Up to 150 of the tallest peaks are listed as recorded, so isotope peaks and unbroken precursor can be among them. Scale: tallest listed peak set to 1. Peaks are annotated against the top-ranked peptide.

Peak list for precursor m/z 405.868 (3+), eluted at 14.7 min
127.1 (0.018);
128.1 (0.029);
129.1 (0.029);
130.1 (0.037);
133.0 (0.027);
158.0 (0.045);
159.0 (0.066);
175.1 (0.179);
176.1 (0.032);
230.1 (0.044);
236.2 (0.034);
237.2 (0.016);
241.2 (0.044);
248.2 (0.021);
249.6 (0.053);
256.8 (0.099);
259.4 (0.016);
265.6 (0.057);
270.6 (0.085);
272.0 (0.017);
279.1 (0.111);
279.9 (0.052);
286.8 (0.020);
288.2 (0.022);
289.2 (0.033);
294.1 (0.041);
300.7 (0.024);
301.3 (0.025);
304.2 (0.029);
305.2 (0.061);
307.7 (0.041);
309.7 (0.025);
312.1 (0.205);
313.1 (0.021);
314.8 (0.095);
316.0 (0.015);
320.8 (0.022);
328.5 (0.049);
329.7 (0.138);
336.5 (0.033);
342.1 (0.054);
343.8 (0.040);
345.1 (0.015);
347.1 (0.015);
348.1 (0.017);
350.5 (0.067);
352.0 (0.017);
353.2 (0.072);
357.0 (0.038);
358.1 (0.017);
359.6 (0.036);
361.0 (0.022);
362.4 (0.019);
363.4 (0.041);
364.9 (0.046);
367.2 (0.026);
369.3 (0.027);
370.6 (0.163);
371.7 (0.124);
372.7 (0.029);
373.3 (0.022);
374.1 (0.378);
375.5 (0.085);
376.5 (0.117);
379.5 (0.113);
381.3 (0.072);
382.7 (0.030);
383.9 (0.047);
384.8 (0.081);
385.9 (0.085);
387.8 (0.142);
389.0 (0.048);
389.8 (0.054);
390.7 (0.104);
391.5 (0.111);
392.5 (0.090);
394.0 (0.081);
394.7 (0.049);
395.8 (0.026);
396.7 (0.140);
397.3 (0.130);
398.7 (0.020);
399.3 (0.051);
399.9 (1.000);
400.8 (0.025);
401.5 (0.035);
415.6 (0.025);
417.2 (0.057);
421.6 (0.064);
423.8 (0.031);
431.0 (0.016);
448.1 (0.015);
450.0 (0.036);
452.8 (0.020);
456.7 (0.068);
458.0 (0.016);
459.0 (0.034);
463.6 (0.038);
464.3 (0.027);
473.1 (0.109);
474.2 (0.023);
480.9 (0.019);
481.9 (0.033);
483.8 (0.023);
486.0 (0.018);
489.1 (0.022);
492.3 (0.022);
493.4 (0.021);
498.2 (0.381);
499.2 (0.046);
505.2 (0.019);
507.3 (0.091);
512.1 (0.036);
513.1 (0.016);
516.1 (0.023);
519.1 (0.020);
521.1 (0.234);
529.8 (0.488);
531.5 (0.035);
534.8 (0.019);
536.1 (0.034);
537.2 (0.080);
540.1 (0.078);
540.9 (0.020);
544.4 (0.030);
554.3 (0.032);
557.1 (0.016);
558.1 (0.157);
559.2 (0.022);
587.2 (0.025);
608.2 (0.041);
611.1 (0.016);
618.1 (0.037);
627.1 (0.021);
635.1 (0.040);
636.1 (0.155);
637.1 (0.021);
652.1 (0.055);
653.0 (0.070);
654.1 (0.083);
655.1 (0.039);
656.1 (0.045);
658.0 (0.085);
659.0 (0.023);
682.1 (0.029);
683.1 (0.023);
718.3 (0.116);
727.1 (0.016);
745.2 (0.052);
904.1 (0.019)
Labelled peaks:
175.1,y(1) +R
312.1,y(2) +H
498.2,y(3) +W
329.7,y(4)++ +C[Carbamidomethyl]
745.2,y(5) +S
374.1,b(2) +[TMT6plex]-SG
558.1,b(4) +PS
718.3,b(5) +C[Carbamidomethyl]
521.1,b(7)++ +WH
270.6,b(4)-H2O++
289.2,a(1)
399.9,precursor-H2O+++
159.0,imm(W)
499.2,y(3) isotope
559.2,b(4) isotope
Candidate: [TMT6plex]-SGPSC[Carbamidomethyl]WHR
Match confidence: 0.99
Molecular formula: C49[13C]4H79N16[15N]O14S; Theoretical neutral mass: 1214.5818 Da; Bonds covered: 6 of 7; Protein's organism: Mus musculus; Observed mass: 1214.582 Da; Order not shown by the fragments: S1-G2

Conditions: The biological source of the sample is Mus musculus. Proteolysis was carried out with trypsin. Fragmentation = CID. Expect fragment mass errors of up to 0.5 m/z.